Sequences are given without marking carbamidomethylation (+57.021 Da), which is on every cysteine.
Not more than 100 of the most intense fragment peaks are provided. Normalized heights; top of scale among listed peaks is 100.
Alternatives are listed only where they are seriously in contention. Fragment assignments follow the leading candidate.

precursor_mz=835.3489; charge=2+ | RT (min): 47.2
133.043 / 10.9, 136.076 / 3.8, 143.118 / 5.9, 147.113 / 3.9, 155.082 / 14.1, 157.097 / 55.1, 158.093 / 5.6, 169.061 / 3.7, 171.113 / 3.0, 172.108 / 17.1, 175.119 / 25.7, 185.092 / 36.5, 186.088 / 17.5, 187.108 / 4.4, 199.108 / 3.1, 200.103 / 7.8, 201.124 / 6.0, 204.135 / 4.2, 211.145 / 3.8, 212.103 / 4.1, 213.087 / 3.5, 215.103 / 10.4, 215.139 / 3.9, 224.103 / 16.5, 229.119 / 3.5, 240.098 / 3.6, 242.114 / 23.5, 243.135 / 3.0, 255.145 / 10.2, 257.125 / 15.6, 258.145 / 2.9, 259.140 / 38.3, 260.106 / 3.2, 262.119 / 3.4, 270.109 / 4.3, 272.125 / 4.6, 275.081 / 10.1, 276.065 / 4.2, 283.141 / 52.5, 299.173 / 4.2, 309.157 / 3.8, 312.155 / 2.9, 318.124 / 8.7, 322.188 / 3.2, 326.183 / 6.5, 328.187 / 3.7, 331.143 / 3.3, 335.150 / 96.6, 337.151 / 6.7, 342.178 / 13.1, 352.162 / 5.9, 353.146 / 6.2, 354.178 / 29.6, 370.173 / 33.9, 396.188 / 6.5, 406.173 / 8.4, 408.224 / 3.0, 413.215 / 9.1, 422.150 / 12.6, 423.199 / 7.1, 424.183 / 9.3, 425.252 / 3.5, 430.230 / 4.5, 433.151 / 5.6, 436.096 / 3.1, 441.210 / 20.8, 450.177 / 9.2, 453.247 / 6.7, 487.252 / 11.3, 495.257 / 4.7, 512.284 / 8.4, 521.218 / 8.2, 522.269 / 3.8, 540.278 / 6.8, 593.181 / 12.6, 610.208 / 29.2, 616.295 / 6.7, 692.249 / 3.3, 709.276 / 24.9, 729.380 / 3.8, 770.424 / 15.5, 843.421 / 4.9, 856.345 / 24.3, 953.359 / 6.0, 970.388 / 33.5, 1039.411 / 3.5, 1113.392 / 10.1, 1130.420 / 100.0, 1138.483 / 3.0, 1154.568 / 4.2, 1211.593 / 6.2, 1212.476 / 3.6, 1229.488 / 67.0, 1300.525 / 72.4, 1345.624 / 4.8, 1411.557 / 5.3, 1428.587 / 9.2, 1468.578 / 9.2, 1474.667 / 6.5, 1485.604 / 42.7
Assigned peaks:
* 133.043 = immonium C(cam)
* 143.118 = int AV-CO
* 155.082 = int PG
* 157.097 = a2
* 158.093 = y1-NH3
* 171.113 = int AV
* 172.108 = int QA-CO
* 175.119 = y1
* 185.092 = b2
* 186.088 = int GQ
* 200.103 = int QA
* 224.103 = b3-H2O
* 242.114 = b3
* 257.125 = int GQA
* 260.106 = int VC
* 262.119 = int NF
* 275.081 = int CN
* 276.065 = int CD
* 283.141 = int PGQ
* 299.173 = int QAV
* 318.124 = y2-NH3
* 331.143 = int AVC
* 335.150 = y2
* 342.178 = a4
* 352.162 = b4-H2O
* 353.146 = b4-NH3
* 354.178 = int PGQA
* 370.173 = b4
* 413.215 = a5
* 422.150 = int CNF
* 423.199 = b5-H2O
* 424.183 = b5-NH3
* 433.151 = y3-NH3
* 436.096 = int CDC
* 441.210 = b5
* 450.177 = y3
* 453.247 = int PGQAV
* 512.284 = a6
* 521.218 = int VCNF
* 522.269 = b6-H2O
* 540.278 = b6
* 593.181 = y4-NH3
* 610.208 = y4
* 692.249 = y5-NH3
* 709.276 = y5
* 856.345 = y6
* 953.359 = y7-NH3
* 970.388 = y7
* 1113.392 = y8-NH3
* 1130.420 = y8
* 1229.488 = y9
* 1300.525 = y10
* 1411.557 = y11-NH3
* 1428.587 = y11
* 1468.578 = y12-NH3
* 1485.604 = y12
Likeliest peptide: SPGQAVCNFVCDCR (99%)
Mods: only the fixed ones; Calculated monoisotopic mass: 1668.6807 Da; Mass error: +1.5 ppm; Bond coverage: 12 of 13; Protein: Apical endosomal glycoprotein (MAMDC4, Q6UXC1); Species: Homo sapiens; Measured neutral mass: 1668.683 Da; Order not fixed by the main ion series: S1-P2

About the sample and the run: Sample origin: Homo sapiens. The sample: clinical group: histologically normal; time: fetal; material: gut; extract: SDS-PAGE gel protein fractionation; method: gel fractionation, LTQ Orbitrap Velos; fraction: 05. The proteins were cleaved with trypsin. Fragmentation type: HCD.